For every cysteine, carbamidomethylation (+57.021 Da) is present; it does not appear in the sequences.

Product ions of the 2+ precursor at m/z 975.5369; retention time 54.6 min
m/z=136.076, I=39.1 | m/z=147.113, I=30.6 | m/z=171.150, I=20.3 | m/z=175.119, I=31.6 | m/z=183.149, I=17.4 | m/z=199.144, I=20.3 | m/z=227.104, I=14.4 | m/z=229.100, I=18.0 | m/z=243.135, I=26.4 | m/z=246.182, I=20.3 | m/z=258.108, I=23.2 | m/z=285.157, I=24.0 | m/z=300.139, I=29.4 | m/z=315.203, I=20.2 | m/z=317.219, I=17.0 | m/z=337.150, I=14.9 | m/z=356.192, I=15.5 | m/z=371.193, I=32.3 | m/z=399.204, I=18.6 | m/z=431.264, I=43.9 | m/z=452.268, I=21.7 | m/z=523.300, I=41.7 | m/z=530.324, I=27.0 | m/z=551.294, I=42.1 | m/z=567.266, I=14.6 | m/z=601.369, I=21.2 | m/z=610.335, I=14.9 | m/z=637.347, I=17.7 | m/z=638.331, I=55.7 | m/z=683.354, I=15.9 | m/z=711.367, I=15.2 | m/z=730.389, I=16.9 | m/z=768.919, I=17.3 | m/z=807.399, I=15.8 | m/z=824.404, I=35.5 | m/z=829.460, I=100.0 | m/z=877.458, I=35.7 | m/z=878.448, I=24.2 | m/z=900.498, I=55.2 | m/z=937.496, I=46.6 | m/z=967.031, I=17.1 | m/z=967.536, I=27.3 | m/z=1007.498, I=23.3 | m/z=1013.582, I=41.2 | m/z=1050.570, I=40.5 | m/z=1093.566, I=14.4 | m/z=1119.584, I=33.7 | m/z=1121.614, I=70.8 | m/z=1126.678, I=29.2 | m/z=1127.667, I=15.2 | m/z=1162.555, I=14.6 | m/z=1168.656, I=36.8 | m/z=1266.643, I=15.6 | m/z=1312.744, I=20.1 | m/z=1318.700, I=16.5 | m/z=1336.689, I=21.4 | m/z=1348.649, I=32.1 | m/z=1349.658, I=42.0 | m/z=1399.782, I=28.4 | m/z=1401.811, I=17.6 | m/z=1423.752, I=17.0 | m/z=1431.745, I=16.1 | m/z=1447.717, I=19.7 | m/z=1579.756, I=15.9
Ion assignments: 147.113 -> y1+; 246.182 -> y2+; 317.219 -> y3+; 431.264 -> y4+; 530.324 -> y5+; 601.369 -> y6+; 829.460 -> y8+; 900.498 -> y9+; 1013.582 -> y10+; 1126.678 -> y11+; 1312.744 -> y12+; 1399.782 -> y13+; 768.919 -> y14++; 199.144 -> b2+; 551.294 -> b5+; 638.331 -> b6+; 824.404 -> b7+; 937.496 -> b8+; 1050.570 -> b9+; 1121.614 -> b10+; 171.150 -> a2+; 523.300 -> a5+; 610.335 -> a6+; 967.031 -> prec-NH3++; 229.100 -> internal PM; 285.157 -> internal AVN; 300.139 -> internal APM; 356.192 -> internal AVNA; 399.204 -> internal PMAV; 967.536 -> prec-NH3++ isotope
Peptide matches:
  VVSQHSWLLAPMAVNAVK | 99%
PTMs: none | Error: +1.8 ppm | Matched intensity: 57% | Backbone bonds with an ion: 14 of 17 | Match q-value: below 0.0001 | Measured neutral mass: 1949.059 Da | Stretches of unproven order: S3-Q4, P11-M12

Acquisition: Enzymatic digestion was performed using trypsin. The experiment used HCD for fragmentation.